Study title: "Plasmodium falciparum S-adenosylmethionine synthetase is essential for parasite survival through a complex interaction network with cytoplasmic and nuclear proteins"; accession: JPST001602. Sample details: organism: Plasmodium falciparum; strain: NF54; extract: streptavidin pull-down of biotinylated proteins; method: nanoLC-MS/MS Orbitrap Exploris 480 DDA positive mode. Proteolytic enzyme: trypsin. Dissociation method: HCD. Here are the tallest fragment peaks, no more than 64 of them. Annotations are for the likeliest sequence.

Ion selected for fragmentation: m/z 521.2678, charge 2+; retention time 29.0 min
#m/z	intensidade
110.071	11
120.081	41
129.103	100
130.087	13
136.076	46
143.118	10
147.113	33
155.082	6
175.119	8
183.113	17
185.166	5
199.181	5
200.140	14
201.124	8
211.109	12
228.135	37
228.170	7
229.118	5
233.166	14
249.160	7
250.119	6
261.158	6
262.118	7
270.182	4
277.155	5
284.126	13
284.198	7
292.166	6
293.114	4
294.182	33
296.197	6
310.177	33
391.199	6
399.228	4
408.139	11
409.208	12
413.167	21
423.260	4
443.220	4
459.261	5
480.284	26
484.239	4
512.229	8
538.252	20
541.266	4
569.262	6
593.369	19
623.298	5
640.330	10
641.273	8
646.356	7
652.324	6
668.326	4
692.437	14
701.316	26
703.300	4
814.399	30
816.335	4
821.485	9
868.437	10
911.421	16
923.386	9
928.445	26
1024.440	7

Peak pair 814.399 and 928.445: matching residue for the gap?
The step is 114.046; asparagine (N) has residue mass 114.043 and matches it.

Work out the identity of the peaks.
  147.11 y1
  294.18 y2
  409.21 y3
  538.25 y4
  701.32 y5
  814.40 y6
  928.45 y7
  228.14 b2
  129.10 y1-18
  130.09 y1-17
  277.16 y2-17
  391.20 y3-18
  911.42 y7-17
  211.11 b2-17
  200.14 a2
  293.11 YE internal
  408.14 YED internal
  120.08 imm F
  136.08 imm Y

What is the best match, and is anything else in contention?
INLYEDFK
Confidence: 99%
Apparently also in the isolation window: VKPGEEVEVLGIYK (3+), giving b2 228.17, y2 310.18, y3 423.26, y4 480.28, y5 593.37, b6 640.33, y6 692.44, b8 868.44